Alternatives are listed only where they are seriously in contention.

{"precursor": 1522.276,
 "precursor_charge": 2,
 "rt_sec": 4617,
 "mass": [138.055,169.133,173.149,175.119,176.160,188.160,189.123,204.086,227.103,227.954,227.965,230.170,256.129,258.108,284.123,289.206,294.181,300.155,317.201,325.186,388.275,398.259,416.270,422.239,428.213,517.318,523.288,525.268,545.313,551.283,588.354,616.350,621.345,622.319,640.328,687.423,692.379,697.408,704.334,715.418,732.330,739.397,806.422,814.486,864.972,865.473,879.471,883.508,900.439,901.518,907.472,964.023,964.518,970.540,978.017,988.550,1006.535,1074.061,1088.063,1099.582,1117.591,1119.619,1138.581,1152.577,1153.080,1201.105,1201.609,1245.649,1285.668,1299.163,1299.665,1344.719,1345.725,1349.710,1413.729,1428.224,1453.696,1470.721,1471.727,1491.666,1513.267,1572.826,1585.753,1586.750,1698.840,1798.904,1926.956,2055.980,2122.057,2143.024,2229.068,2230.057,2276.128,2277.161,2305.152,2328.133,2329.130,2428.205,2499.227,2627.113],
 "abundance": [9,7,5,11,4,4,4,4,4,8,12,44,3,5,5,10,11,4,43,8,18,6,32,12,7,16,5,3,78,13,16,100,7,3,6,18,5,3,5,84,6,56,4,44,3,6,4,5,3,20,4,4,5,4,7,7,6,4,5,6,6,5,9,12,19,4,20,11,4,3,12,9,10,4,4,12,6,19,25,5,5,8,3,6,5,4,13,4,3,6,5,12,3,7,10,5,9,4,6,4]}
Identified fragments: nothing assigned
Best hit: not identified
Observed mass: 3042.537 Da

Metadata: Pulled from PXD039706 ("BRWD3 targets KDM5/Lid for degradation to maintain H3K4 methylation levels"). Species: Drosophila melanogaster. Sample details: material: embryos; time: 18-24 h after egg laying; extract: anti-HA immunoprecipitation; mixed conditions: BRWD3-HA IP and Oregon-R control IP, 3 replicates each. enzyme=trypsin. Spectra from Orbitrap Fusion, fragmentation method HCD.